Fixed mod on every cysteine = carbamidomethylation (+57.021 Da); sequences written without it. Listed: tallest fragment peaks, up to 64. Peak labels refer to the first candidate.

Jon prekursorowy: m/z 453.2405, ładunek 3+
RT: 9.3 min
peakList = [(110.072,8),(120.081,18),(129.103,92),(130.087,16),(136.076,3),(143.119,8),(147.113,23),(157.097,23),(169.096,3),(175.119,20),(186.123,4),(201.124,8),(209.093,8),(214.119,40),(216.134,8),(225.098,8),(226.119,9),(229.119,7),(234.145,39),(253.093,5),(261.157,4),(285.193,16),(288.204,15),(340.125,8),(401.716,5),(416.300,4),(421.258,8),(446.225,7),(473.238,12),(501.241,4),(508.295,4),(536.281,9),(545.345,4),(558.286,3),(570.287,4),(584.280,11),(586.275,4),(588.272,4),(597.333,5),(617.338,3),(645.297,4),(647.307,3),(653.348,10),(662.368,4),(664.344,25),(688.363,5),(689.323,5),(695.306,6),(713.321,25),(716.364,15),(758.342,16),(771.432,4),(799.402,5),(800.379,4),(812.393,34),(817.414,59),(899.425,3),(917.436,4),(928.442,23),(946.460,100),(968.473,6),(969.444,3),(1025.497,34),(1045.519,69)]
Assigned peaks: 147.113 [y1 +K], 234.145 [y2 +S], 446.225 [y4 +PD], 716.364 [y6 +NR], 817.414 [y7 +T], 946.460 [y8 +E], 1045.519 [y9 +V], 157.097 [b2 +VG], 214.119 [b3 +G], 130.087 [y1-NH3], 216.134 [y2-H2O], 799.402 [y7-H2O], 928.442 [y8-H2O], 129.103 [a2], 186.123 [a3], 201.124 [internal VE-CO], 229.119 [internal VE], 501.241 [internal ETNR]
Peptide candidates:
1. VGGVVETNRPDSK | 0.99
Bond coverage: 9 of 12 | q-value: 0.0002 | Protein match: 26S proteasome non-ATPase regulatory subunit 6 (552319, A0A7M7GXV2) | Position in protein: 350-362 | Observed mass: 1356.700 Da | Order not shown by the fragments: V1-G2, N8-R9, P10-D11

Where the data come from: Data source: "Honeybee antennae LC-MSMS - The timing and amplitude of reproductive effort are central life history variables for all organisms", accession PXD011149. Material from Apis mellifera was analysed. The digesting enzyme was trypsin. Instrument for these spectra: Q Exactive.